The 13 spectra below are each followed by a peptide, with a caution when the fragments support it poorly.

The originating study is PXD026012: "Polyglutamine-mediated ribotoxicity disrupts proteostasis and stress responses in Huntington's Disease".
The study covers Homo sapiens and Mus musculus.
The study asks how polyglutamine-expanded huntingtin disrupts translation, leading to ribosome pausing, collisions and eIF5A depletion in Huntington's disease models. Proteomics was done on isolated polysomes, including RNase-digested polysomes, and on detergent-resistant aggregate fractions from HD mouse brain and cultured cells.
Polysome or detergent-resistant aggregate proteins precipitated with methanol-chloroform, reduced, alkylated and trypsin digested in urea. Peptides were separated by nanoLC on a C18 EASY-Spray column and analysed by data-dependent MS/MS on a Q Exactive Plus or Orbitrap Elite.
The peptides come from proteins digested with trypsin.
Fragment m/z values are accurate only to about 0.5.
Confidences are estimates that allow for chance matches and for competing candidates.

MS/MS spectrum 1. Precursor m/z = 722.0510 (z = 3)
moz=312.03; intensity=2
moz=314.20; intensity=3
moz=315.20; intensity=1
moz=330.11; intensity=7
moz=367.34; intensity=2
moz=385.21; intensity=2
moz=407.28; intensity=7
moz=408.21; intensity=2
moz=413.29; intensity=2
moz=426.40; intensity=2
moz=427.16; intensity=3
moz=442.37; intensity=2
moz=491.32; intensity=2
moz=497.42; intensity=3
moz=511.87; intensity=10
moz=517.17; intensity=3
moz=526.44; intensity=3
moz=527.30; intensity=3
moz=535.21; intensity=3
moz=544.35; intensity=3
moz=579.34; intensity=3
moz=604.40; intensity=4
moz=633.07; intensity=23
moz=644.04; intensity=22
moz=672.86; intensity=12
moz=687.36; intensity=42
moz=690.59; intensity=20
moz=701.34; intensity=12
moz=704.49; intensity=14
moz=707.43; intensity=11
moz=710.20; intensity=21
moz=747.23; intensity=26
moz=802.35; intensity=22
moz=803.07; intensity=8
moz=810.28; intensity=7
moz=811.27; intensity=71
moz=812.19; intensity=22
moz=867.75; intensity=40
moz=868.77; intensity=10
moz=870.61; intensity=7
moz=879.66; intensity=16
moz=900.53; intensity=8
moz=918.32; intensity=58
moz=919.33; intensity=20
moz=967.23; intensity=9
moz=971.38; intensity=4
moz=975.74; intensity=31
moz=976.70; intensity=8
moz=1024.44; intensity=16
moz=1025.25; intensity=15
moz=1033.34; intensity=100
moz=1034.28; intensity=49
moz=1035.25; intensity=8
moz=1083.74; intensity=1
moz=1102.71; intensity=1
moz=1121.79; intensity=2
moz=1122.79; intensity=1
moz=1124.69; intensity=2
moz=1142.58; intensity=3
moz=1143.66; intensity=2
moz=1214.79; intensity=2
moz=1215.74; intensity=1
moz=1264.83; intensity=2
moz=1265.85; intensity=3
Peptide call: VN[Deamidated]DTIQIDLETGKITDFIK - fairly high, 95%
Identified fragments: 407.28: y3, 511.87: y9++, 633.07: y11++, 690.59: y12++, 747.23: y13++, 811.27: y14++, 867.75: y15++, 918.32: y16++, 975.74: y17++, 1033.34: y18++, 330.11: b3, 544.35: b5, 900.53: b8, 1142.58: b10, 879.66: b16++, 1124.69: b10-H2O, 870.61: b16-H2O++, 802.35: y14-H2O++ or y14-NH3++, 1024.44: y18-H2O++ or y18-NH3++, 408.21: y3 iso1, 1143.66: b10 iso1

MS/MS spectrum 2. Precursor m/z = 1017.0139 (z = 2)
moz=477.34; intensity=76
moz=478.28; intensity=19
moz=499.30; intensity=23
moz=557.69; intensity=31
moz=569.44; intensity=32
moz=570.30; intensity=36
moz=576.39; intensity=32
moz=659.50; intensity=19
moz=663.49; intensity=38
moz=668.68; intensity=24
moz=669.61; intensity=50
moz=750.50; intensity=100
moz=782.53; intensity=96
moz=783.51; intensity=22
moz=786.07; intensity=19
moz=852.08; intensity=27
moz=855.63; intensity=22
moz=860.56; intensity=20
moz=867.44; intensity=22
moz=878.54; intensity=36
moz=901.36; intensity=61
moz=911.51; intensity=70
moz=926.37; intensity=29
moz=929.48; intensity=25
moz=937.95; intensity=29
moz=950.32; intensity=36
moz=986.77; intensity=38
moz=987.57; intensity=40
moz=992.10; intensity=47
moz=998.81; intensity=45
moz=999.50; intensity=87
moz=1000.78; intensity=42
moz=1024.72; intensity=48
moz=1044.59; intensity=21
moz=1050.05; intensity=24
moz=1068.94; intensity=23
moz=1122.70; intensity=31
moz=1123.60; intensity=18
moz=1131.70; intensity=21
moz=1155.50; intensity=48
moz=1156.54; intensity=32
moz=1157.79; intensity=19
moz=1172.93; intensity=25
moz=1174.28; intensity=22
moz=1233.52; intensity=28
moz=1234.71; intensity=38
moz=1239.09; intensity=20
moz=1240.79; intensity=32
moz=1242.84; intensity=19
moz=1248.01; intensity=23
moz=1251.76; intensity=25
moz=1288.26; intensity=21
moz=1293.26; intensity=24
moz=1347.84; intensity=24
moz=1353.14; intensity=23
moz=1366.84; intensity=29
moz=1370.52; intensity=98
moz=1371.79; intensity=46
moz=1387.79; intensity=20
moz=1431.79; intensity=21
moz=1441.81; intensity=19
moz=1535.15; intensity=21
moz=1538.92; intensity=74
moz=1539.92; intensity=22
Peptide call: [Carbamyl]-NLDLAVLELMQSSVDNTK - fairly high, 90%
Identified fragments: 477.34: y4, 576.39: y5, 663.49: y6, 750.50: y7, 878.54: y8, 1122.70: y10, 1251.76: y11, 499.30: b4, 570.30: b5, 669.61: b6, 782.53: b7, 911.51: b8, 1024.72: b9, 860.56: y8-H2O, 1538.92: b14-H2O, 478.28: y4 iso1, 783.51: b7 iso1, 1123.60: y10 iso1, 1539.92: b14-H2O iso1

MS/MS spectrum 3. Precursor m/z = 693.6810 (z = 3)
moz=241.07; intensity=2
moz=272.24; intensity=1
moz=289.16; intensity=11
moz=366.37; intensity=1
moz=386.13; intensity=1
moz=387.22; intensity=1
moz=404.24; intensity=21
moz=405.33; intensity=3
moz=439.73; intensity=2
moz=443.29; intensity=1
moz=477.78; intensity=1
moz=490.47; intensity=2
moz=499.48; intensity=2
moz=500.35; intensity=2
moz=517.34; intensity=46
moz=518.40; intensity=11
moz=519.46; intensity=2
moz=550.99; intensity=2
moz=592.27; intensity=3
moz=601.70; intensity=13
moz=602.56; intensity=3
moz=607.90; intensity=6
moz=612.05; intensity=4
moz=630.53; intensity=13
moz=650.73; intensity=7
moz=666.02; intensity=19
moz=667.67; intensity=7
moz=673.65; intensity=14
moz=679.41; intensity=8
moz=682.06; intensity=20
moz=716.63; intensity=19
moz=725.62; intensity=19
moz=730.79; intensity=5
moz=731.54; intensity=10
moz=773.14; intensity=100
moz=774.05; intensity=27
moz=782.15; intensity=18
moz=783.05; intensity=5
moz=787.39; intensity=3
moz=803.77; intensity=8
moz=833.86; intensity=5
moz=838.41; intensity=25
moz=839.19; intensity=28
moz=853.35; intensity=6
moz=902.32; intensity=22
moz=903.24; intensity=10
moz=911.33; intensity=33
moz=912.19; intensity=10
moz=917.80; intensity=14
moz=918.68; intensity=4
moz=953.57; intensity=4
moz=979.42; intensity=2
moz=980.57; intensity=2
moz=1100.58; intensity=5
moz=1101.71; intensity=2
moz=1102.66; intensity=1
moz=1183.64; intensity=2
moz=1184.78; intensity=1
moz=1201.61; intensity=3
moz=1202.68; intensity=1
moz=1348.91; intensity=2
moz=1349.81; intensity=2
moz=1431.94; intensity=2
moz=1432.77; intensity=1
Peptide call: [Carbamyl]-SQPFVDHVFTFTILDNR - fairly high, 85%
Identified fragments: 289.16: y2, 404.24: y3, 517.34: y4, 630.53: y5, 731.54: y6, 439.73: y7++, 979.42: y8, 490.47: y8++, 682.06: y11++, 911.33: y15++, 607.90: y15+++, 650.73: y16+++, 953.57: b8, 1100.58: b9, 550.99: b9++, 1201.61: b10, 725.62: b12++, 782.15: b13++, 838.41: b14++, 500.35: y4-NH3, 241.07: b2-H2O, 592.27: b10-H2O++, 666.02: b11-H2O++, 716.63: b12-H2O++, 773.14: b13-H2O++, 601.70: b10++ or y15-H2O+++, 902.32: y15-H2O++ or y15-NH3++, 405.33: y3 iso1, 518.40: y4 iso1, 980.57: y8 iso1, 1101.71: b9 iso1, 1202.68: b10 iso1

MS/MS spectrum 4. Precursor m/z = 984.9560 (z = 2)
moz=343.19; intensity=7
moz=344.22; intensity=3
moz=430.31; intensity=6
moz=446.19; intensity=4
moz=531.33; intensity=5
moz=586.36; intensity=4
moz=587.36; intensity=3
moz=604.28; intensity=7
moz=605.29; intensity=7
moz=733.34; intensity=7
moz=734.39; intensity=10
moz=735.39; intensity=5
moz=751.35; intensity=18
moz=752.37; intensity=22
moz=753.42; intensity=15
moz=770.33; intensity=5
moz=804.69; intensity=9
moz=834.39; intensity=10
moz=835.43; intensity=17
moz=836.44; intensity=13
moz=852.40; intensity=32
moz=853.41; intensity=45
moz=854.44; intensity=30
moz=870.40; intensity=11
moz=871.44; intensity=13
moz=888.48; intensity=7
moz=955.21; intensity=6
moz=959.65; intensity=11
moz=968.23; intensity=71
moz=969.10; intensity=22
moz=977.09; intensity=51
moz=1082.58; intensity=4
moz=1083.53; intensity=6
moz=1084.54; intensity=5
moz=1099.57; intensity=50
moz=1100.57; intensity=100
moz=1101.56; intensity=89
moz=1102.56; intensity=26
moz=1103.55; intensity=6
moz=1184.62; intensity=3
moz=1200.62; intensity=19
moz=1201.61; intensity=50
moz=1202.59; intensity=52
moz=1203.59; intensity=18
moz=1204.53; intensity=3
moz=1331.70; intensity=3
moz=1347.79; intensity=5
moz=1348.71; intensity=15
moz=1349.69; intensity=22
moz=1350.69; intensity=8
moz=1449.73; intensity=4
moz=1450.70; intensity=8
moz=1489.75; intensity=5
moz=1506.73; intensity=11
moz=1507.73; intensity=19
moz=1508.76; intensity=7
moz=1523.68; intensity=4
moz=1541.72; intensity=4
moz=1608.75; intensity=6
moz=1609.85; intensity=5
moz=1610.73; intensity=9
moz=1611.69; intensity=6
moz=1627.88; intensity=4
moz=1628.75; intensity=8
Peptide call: TYPC[Carbamidomethyl]PPHFN[Deamidated]HLGSDVAR - low, 60%; alternatively EVNGC[Carbamidomethyl]SGVNRYESVGWR - very low, 5%
Identified fragments, taking the likeliest candidate: 604.28: y6, 854.44: y8, 804.69: y14++, 853.41: b7, 586.36: y6-H2O, 835.43: b7-H2O, 1348.71: b11-NH3

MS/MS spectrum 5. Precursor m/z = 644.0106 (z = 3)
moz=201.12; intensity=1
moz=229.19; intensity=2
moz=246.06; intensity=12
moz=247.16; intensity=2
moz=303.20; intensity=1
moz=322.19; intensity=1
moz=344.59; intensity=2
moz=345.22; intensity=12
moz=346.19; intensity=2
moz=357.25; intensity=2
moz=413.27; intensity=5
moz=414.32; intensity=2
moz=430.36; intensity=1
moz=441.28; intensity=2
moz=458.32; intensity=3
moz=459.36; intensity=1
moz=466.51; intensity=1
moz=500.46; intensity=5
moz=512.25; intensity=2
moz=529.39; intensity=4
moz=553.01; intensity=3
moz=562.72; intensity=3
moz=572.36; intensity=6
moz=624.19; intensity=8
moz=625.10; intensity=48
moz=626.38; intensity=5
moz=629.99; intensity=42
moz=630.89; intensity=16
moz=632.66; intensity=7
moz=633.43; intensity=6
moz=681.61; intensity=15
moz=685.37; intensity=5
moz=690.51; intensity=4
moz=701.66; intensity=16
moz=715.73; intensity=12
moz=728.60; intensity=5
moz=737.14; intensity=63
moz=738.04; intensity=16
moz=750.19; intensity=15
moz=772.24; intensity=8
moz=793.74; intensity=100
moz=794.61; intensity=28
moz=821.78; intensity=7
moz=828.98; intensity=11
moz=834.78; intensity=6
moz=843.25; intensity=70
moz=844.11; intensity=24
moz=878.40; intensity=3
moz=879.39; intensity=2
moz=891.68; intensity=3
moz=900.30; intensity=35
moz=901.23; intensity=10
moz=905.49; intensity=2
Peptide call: MNVLADALK[Carbamyl]SINNAEKR - medium, 80%
Identified fragments: 701.66: y12++, 737.14: y13++, 793.74: y14++, 843.25: y15++, 900.30: y16++, 246.06: b2, 345.22: b3, 458.32: b4, 529.39: b5, 500.46: b9++, 750.19: b14++, 878.40: b16++, 441.28: b4-NH3, 626.38: b6-H2O, 459.36: b4 iso1

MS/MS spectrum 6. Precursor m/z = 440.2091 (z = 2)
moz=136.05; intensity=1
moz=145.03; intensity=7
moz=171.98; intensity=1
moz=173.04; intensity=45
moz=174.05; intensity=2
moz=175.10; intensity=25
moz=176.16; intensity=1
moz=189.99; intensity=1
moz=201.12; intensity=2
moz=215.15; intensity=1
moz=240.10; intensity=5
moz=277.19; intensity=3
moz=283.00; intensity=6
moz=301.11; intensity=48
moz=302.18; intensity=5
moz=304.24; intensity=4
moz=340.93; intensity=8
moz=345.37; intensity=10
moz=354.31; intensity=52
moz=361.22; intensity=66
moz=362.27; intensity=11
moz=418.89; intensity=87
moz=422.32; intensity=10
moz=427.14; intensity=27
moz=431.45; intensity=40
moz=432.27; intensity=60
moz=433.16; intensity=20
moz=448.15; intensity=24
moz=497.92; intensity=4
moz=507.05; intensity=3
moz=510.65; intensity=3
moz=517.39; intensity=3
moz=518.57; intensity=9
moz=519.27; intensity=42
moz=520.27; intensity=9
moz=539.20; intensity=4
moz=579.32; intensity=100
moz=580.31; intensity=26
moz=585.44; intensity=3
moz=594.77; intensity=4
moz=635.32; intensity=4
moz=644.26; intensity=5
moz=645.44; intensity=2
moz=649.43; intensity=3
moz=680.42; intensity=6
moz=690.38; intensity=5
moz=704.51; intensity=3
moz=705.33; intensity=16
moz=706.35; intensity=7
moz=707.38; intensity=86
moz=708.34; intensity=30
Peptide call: [Carbamidomethyl]-GGEFAWR - medium, 75%
Identified fragments: 175.10: y1, 361.22: y2, 432.27: y3, 579.32: y4, 708.34: y5, 301.11: b3, 448.15: b4, 519.27: b5, 705.33: b6, 690.38: y5-H2O, 431.45: precursor-H2O++, 362.27: y2 iso1, 433.16: y3 iso1, 520.27: b5 iso1, 580.31: y4 iso1, 706.35: b6 iso1

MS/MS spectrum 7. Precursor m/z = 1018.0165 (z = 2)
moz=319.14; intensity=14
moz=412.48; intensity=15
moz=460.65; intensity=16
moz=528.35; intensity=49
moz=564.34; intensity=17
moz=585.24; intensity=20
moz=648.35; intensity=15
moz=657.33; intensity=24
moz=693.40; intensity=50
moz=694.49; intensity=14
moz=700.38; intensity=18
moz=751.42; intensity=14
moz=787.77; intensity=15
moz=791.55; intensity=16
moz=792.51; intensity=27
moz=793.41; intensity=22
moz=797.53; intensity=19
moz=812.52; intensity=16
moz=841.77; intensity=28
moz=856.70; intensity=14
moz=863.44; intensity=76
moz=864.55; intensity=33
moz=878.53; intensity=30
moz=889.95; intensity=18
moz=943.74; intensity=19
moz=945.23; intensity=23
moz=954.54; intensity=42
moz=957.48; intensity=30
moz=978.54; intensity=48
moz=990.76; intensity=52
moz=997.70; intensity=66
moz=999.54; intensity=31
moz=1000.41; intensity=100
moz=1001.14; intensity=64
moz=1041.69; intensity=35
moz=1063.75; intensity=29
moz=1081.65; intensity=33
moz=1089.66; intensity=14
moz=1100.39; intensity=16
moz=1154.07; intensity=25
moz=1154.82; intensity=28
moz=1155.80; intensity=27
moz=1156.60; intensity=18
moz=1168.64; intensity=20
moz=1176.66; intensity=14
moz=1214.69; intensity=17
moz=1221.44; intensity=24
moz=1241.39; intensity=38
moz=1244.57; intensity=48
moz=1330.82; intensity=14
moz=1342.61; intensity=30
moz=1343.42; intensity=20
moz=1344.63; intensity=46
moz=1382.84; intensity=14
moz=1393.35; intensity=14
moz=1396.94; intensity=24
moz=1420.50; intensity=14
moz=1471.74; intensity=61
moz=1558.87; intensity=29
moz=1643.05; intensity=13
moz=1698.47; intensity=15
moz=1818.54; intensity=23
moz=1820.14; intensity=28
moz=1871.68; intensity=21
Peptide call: [Carbamyl]-ELLELEALSMAVESTGTAK - fairly high, 90%
Identified fragments: 319.14: y3, 564.34: y6, 693.40: y7, 792.51: y8, 863.44: y9, 1081.65: y11, 528.35: b4, 954.54: b8, 1041.69: b9, 1342.61: b12, 1471.74: b13, 1558.87: b14, 1176.66: y12-H2O, 694.49: y7 iso1, 864.55: y9 iso1, 1343.42: b12 iso1

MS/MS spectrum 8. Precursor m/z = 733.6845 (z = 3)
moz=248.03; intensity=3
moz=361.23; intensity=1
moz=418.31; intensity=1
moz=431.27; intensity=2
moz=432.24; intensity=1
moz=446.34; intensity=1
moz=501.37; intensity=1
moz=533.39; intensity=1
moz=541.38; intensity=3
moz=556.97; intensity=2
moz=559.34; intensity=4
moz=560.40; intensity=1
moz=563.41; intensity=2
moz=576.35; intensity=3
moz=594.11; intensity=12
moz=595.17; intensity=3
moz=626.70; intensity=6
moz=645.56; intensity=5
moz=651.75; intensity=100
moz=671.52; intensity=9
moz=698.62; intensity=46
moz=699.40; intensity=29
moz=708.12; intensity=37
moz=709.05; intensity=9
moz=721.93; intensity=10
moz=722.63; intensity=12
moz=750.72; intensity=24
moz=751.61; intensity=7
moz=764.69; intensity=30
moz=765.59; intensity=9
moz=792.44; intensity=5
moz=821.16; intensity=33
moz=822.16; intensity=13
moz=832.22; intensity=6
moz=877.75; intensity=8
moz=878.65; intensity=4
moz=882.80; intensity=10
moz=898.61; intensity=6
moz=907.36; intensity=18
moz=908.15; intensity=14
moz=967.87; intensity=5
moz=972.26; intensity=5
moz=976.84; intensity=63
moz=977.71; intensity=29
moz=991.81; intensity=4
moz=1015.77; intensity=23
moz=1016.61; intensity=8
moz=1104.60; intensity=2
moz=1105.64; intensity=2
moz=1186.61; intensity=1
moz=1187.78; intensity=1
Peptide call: C[Carbamidomethyl]SPTLLLLN[Deamidated]GQAAC[Carbamidomethyl]HMAQGR - medium, 80%; alternatively C[Carbamidomethyl]SPTLLLLNGQAAC[Carbamidomethyl]HMAQ[Deamidated]GR - very low, 10%; alternatively C[Carbamidomethyl]SPTLLLLNGQ[Deamidated]AAC[Carbamidomethyl]HMAQGR - very low, 5%
Too few site-determining ions to place the modification firmly.
Identified fragments, taking the likeliest candidate: 431.27: y4, 1186.61: y11, 594.11: y11++, 708.12: y13++, 764.69: y14++, 821.16: y15++, 877.75: y16++, 976.84: y18++, 248.03: b2, 559.34: b5, 898.61: b8, 750.72: b14++, 541.38: b5-H2O, 651.75: y12++ or y18+++, 560.40: b5 iso1

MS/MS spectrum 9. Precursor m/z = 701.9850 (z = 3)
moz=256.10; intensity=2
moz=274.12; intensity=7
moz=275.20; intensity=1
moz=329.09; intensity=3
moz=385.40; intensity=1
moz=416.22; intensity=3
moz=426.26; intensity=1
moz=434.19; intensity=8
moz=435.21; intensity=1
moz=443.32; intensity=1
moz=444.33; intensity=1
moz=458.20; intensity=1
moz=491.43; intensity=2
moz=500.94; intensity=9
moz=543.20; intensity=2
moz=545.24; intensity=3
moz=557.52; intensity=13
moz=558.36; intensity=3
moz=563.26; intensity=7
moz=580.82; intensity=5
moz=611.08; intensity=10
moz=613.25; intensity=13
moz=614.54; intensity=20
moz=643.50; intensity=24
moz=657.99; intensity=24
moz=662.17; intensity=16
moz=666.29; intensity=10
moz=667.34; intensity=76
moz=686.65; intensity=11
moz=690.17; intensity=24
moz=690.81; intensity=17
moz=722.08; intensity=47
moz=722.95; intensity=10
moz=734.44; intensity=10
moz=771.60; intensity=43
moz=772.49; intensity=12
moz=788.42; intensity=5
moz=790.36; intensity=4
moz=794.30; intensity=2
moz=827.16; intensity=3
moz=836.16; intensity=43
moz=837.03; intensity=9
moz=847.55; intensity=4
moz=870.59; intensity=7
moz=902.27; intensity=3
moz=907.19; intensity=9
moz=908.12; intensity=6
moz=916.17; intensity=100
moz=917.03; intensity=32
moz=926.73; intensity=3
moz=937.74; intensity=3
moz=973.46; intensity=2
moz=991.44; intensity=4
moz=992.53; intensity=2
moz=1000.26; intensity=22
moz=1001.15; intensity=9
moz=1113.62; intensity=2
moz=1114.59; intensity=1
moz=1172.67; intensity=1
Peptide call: H[Carbamidomethyl]PHDIIDDINSGAVEC[Carbamidomethyl]PAS - very low, 25%; alternatively HPH[Carbamidomethyl]DIIDDINSGAVEC[Carbamidomethyl]PAS - very low, 20%; alternatively [Carbamidomethyl]-HPHDIIDDINSGAVEC[Carbamidomethyl]PAS - very low, 15%; alternatively HPHD[Carbamidomethyl]IIDDINSGAVEC[Carbamidomethyl]PAS - very low, 5%
Too few site-determining ions to place the modification firmly.
Identified fragments, taking the likeliest candidate: 434.19: y4, 563.26: y5, 662.17: y6, 790.36: y8, 991.44: y10, 329.09: b5++, 500.94: b8++, 1113.62: b9, 557.52: b9++, 614.54: b10++, 657.99: b11++, 686.65: b12++, 722.08: b13++, 771.60: b14++, 836.16: b15++, 916.17: b16++, 611.08: b16+++, 643.50: b17+++, 667.34: b18+++, 416.22: y4-H2O, 545.24: y5-H2O, 973.46: y10-H2O, 907.19: y17++ or b16-H2O++, 1000.26: b18++ or b8, 435.21: y4 iso1, 992.53: y10 iso1, 1114.59: b9 iso1

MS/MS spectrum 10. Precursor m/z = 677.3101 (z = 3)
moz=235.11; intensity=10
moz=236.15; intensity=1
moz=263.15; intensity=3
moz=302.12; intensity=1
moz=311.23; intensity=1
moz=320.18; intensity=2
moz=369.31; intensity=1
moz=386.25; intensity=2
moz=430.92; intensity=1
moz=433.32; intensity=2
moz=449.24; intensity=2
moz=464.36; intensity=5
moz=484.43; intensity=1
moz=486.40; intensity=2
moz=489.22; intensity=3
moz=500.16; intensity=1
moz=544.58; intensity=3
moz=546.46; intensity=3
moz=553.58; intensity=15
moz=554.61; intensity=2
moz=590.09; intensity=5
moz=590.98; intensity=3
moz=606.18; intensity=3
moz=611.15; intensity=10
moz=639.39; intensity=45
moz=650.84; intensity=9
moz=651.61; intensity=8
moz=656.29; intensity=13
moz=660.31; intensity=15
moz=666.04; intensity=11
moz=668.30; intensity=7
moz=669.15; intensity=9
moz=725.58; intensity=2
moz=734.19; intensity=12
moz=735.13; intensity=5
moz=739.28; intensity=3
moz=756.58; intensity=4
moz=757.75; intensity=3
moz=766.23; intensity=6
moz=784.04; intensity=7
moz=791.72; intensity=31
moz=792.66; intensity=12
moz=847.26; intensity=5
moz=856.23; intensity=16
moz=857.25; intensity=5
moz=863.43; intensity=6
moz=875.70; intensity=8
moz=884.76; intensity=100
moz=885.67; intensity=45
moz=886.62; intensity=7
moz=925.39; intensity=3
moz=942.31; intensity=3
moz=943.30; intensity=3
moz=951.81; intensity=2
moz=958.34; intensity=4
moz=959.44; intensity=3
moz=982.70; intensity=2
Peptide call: N[Deamidated]FGEDMDDERLKDLFGK - fairly high, 90%
Identified fragments: 464.36: y4, 553.58: y9++, 611.15: y10++, 668.30: y11++, 734.19: y12++, 791.72: y13++, 856.23: y14++, 884.76: y15++, 639.39: y16+++, 263.15: b2, 925.39: b8, 784.04: b13++, 942.31: b16++, 235.11: a2

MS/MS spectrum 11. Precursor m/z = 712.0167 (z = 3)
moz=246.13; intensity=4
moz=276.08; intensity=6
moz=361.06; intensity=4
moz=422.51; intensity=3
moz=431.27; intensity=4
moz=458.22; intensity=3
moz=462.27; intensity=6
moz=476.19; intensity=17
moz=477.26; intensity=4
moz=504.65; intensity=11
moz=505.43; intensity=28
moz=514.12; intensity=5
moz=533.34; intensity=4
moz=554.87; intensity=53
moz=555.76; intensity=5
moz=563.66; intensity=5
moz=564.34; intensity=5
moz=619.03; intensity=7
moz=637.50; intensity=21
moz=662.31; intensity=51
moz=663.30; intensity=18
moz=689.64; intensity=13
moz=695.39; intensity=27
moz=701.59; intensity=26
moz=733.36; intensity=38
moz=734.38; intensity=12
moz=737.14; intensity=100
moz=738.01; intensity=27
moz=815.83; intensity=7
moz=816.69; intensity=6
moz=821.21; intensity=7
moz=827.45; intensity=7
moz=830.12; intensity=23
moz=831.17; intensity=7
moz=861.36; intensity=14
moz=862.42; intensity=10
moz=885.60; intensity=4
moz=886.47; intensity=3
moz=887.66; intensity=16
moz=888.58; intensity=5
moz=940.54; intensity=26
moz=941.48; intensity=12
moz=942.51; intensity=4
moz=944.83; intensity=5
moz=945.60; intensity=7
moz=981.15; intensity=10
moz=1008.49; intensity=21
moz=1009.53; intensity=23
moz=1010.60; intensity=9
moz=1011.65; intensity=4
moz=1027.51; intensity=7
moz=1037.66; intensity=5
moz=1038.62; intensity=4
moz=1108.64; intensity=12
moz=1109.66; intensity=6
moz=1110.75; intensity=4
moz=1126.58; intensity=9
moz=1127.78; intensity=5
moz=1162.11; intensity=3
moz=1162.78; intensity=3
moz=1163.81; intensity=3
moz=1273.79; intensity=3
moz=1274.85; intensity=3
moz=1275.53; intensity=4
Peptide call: [Carbamidomethyl]-FSDHVALLSVFQAWDDAR - very low, 30%; alternatively FSDH[Carbamidomethyl]VALLSVFQAWDDAR - very low, 30%; alternatively FSD[Carbamidomethyl]HVALLSVFQAWDDAR - very low, 10%
Too few site-determining ions to place the modification firmly.
Identified fragments, taking the likeliest candidate: 246.13: y2, 361.06: y3, 476.19: y4, 662.31: y5, 733.36: y6, 861.36: y7, 431.27: y7++, 1008.49: y8, 504.65: y8++, 827.45: b7, 940.54: b8, 1027.51: b9, 1126.58: b10, 1273.79: b11, 637.50: b11++, 701.59: b12++, 737.14: b13++, 830.12: b14++, 887.66: b15++, 458.22: y4-H2O, 1009.53: b9-H2O, 505.43: b9-H2O++, 1108.64: b10-H2O, 477.26: y4 iso1, 663.30: y5 iso1, 734.38: y6 iso1, 862.42: y7 iso1, 941.48: b8 iso1, 1010.60: b9-H2O iso1, 1109.66: b10-H2O iso1, 1127.78: b10 iso1

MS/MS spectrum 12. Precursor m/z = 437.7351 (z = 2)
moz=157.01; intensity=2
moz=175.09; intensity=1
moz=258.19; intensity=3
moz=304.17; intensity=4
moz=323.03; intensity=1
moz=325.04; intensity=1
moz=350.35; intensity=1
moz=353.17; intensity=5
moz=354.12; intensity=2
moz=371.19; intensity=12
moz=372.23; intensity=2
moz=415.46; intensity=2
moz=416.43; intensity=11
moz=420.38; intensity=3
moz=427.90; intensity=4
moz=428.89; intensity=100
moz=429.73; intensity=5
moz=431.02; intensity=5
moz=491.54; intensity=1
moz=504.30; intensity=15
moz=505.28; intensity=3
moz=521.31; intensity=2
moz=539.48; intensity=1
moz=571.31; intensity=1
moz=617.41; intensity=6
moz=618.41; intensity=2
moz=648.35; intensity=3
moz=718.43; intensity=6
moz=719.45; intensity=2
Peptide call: [Carbamyl]-LTIAEER - fairly high, 85%
Identified fragments: 304.17: y2, 504.30: y4, 617.41: y5, 718.43: y6, 258.19: b2, 371.19: b3, 571.31: b5, 353.17: b3-H2O, 428.89: precursor-H2O++, 354.12: b3-H2O iso1, 372.23: b3 iso1, 505.28: y4 iso1, 618.41: y5 iso1, 719.45: y6 iso1

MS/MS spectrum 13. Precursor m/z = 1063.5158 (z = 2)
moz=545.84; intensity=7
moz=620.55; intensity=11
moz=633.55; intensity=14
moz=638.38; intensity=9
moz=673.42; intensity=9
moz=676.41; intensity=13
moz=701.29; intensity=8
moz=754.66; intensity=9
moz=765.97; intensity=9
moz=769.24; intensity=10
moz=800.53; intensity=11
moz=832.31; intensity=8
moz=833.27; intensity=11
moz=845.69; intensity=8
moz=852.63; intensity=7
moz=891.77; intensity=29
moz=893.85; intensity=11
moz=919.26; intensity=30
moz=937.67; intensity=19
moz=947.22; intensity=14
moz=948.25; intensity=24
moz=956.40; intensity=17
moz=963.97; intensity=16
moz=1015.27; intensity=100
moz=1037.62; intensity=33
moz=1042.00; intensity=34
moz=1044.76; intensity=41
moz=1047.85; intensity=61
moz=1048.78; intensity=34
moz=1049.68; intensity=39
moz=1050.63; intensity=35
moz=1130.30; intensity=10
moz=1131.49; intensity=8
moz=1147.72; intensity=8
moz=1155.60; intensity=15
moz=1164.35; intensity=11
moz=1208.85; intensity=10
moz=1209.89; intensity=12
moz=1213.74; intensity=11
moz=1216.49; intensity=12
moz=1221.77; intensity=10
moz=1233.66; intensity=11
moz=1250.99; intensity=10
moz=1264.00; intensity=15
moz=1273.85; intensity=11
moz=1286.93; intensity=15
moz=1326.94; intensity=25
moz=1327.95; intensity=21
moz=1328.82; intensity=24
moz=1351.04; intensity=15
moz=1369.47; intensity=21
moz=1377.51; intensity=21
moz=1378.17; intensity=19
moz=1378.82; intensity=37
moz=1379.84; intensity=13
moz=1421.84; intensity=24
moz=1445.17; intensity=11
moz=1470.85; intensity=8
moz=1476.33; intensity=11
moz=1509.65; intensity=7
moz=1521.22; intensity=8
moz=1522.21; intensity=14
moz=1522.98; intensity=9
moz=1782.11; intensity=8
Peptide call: no peptide assigned